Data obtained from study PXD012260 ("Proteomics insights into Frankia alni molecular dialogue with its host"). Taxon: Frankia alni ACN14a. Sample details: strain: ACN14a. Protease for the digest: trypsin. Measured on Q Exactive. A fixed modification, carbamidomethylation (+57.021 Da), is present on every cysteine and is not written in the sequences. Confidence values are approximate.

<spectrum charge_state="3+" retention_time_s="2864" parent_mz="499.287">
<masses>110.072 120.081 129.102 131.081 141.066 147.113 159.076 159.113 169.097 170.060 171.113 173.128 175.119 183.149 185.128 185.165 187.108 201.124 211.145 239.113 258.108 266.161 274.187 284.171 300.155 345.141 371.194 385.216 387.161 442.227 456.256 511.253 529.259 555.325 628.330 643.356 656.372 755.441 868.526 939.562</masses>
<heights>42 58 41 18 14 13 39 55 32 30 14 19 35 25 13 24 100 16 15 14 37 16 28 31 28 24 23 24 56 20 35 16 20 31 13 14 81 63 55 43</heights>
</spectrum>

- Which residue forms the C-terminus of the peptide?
  Lysine, K.

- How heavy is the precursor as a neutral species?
  From (m/z − 1.00728) × 3 we get 1494.839 Da.

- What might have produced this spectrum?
  VSAADLALVTVATHK
Estimated probability: 99%

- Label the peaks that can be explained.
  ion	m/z
b2	187.108
y6	656.372
y7	755.441
y8	868.526
a2	159.113
y9	939.562
immonium H	110.072
y1-18	129.102
internal SA	159.076
internal AAD	258.108
y4	456.256
b2-18	169.097
y2	284.171
y5	555.325
internal ADL	300.155
y3	385.216
internal SAAD	345.141
internal AADL	371.194
internal VT-28	173.128
internal SA-28	131.081
internal VT	201.124
y2-18	266.161
internal SA-18	141.066
internal TH	239.113
internal VA	171.113
internal LA	185.128
b7	628.330
y1	147.113

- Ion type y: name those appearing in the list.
  y1, y2, y3, y4, y5, y6, y7, y8 and y9.